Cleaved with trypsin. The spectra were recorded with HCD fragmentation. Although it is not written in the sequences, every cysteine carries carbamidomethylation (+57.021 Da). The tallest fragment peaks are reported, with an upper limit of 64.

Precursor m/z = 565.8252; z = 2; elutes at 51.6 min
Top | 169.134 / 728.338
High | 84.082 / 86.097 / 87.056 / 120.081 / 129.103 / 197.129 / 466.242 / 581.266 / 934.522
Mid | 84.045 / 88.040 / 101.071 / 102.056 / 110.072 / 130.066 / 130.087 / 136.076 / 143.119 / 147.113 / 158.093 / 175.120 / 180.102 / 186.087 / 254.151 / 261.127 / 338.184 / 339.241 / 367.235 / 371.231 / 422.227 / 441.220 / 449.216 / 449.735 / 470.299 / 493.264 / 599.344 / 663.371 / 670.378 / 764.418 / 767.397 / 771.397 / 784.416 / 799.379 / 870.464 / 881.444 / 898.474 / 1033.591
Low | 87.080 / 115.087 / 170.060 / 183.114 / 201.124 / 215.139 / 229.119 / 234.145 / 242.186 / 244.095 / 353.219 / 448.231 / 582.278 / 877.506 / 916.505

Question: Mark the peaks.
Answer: y1 = 147.113, y2 = 234.145, y4 = 422.227, y5 = 493.264, y7 = 663.371, y8 = 764.418, y9 = 877.506, y10 = 934.522, y11 = 1033.591, b2 = 197.129, b3 = 254.151, b4 = 367.235, y1-H2O = 129.103, y1-NH3 = 130.087, y10-H2O = 916.505, a2 = 169.134, a4 = 339.241, internal VGLT = 371.231, K-NH3 immonium = 84.082, L/I immonium = 86.097

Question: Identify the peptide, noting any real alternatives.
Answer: {"PVGLTGLATSSK": 0.99}